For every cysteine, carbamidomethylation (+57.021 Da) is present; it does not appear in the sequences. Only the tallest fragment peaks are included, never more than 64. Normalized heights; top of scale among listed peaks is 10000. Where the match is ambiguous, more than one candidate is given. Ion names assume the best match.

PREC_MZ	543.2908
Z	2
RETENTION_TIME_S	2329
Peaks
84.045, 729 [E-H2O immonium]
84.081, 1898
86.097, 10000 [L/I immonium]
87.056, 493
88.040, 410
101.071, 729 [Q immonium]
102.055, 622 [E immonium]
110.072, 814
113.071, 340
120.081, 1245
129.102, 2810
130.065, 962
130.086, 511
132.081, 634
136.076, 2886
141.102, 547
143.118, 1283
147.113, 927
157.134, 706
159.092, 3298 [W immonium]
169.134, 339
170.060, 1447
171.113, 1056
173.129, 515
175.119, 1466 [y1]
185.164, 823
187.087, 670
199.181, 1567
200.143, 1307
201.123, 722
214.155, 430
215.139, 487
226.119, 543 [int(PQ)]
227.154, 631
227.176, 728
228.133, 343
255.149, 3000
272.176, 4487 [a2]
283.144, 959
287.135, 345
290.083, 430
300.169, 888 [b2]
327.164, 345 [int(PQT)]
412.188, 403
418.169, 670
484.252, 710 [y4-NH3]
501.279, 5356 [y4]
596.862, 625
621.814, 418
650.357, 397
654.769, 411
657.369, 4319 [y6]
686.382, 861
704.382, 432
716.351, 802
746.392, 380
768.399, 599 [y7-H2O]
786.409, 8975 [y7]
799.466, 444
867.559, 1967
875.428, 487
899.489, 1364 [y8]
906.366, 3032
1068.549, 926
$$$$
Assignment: WLEGVPQTR [confident, 99%]
Modifications: none; Formula: C49H76N14O14; Calculated monoisotopic mass: 1084.5665 Da; Error: +0.5 ppm; Intensity explained: 50%; Backbone bonds with an ion: 5 of 8; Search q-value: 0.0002; Protein match: Dodecenoyl-CoA isomerase (ECI1, Q5A318); Location: 284-292; Species: Candida albicans; Neutral mass: 1084.567 Da; Order not fixed by the main ion series: G4-V5, P6-T8

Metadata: The biological source of the sample is Candida albicans. Sample conditions: strain: T0; genotype: wild type; material: cells; medium: YPD; time: exponential phase (OD 1.0-1.5). Protease: trypsin. Spectra were acquired on Q Exactive.